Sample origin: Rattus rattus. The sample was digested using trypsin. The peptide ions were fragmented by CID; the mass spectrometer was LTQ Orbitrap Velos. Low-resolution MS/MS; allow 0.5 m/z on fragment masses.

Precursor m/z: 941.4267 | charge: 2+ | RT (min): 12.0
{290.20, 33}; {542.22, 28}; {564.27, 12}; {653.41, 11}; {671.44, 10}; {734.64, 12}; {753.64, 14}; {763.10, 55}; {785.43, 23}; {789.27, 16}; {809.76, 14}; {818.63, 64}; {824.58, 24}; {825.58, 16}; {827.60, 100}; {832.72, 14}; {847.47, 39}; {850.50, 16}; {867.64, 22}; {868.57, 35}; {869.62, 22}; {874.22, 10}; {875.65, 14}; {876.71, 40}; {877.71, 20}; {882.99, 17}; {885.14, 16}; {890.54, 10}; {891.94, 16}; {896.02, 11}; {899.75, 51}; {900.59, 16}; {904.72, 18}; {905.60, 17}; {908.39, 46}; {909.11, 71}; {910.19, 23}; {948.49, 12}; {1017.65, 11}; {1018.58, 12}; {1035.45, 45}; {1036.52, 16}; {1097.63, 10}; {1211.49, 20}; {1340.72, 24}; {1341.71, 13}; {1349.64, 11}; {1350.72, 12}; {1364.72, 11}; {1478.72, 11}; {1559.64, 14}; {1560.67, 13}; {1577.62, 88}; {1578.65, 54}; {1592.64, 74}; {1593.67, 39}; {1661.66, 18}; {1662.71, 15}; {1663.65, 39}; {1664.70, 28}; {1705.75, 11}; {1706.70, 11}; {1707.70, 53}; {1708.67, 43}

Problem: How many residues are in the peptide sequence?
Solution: Its length is 13 residues.

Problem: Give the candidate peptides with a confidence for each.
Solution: {"[Acetyl]-ADEGK[iTRAQ8plex]SYNEHDDR": "99%"}

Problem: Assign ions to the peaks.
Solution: 290.20 (y2), 542.22 (y4), 671.44 (y5), 785.43 (y6), 948.49 (y7), 1035.45 (y8), 734.64 (y9(2+)), 763.10 (y10(2+)), 827.60 (y11(2+)), 885.14 (y12(2+)), 847.47 (b5), 1097.63 (b7), 1211.49 (b8), 1340.72 (b9), 1592.64 (b11), 1707.70 (b12), 1036.52 (y8 isotope), 1341.71 (b9 isotope), 1593.67 (b11 isotope), 1708.67 (b12 isotope)

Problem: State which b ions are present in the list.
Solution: b5, b7, b8, b9, b11 and b12.

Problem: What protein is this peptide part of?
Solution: Nuclear RNA export factor 1 (Nxf1, O88984, Rattus norvegicus), residues 2 to 14; number of other genes with the same peptide: 1.

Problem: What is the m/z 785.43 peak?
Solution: m/z 785.43 = y6; the last 6 residues (NEHDDR), charge 1+.